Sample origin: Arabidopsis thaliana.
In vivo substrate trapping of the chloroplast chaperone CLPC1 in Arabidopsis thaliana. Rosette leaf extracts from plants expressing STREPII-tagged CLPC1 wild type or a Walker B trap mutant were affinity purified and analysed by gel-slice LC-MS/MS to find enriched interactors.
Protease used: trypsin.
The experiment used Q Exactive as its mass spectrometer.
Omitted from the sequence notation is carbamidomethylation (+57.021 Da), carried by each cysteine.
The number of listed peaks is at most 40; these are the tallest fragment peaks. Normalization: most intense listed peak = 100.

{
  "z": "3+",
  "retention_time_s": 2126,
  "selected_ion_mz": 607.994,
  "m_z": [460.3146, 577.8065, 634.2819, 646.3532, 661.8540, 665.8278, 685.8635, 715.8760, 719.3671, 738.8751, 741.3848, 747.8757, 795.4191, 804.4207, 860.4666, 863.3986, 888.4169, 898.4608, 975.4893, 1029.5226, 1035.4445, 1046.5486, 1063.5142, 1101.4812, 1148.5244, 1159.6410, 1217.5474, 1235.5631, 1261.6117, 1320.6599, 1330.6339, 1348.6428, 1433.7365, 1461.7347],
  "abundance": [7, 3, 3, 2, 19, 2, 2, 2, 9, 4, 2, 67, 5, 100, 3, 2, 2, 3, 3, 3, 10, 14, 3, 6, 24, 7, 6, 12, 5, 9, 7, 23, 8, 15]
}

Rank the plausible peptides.
1) TLIGDYLGEREDLSLK (prob. 99%)

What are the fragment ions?
y4 at 460.3146, y9 at 1046.5486, y10 at 1159.6410, y11 2+ at 661.8540, y12 2+ at 719.3671, y13 2+ at 747.8757, y14 2+ at 804.4207, y9-NH3 at 1029.5226, y13-H2O 2+ at 738.8751, y14-H2O 2+ at 795.4191

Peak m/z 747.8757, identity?
Identity of m/z 747.8757: y13 2+ - the last 13 residues (GDYLGEREDLSLK), charge 2+.

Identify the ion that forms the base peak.
m/z 804.4207 is y14 2+: the last 14 residues (IGDYLGEREDLSLK), charge 2+.

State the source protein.
Brefeldin A-inhibited guanine nucleotide-exchange protein 3 (BIG3, Q9LPC5), residues 656 to 671; number of other genes with the same peptide: 2.